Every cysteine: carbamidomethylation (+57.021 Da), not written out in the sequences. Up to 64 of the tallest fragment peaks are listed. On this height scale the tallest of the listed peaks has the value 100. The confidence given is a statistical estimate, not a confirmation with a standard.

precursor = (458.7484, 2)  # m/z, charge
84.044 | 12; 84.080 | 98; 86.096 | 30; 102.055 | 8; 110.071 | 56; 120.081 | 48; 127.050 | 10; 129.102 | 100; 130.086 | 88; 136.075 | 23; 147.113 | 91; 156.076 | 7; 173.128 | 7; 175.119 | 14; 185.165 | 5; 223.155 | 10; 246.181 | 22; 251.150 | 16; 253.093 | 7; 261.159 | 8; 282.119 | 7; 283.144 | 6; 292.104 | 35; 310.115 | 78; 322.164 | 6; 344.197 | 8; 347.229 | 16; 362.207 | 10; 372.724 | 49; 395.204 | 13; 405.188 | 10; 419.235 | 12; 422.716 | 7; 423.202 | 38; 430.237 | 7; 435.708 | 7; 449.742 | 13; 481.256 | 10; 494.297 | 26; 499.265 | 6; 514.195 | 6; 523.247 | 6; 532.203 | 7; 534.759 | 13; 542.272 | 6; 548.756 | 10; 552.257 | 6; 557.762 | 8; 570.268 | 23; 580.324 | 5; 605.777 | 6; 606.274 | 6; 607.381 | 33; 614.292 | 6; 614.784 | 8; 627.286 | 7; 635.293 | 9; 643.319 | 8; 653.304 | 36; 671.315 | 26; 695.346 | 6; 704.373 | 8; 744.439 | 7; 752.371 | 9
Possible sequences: {"GDHLFTVK": "confident"}
Modifications: none
Elemental formula: C42H65N11O12
Calculated monoisotopic mass: 915.4814 Da
Measured neutral mass: 915.482 Da
Residues whose order the peaks leave open: none
Ion assignments: K-17 immonium (84.080); L/I immonium (86.096); H immonium (110.071); F immonium (120.081); y1-18 (129.102); y1-17 (130.086); y1 (147.113); HL-28 internal (223.155); y2 (246.181); HL internal (251.150); DH internal (253.093); LF internal (261.159); a3 (282.119); b3-18 (292.104); b3 (310.115); LFT-18 internal (344.197); y3 (347.229); LFT internal (362.207); y6^2+ (372.724); a4 (395.204); b4-18 (405.188); b4 (423.202); y7^2+ (430.237); p-18^2+ (449.742); y4 (494.297); HLFT internal (499.265); a5 (542.272); b5-18 (552.257); b5 (570.268); y5 (607.381); a6 (643.319); b6-18 (653.304); b6 (671.315); y6 (744.439); b7-18 (752.371)

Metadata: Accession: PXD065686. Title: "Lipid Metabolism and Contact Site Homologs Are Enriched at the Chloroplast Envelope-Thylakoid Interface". In terms of species, the sample is from Lathyrus oleraceus. Sample details: material: chloroplast membrane fraction; extract: sucrose gradient membrane fraction, in-gel tryptic digest. The protease used was trypsin. Instrument: Orbitrap Eclipse.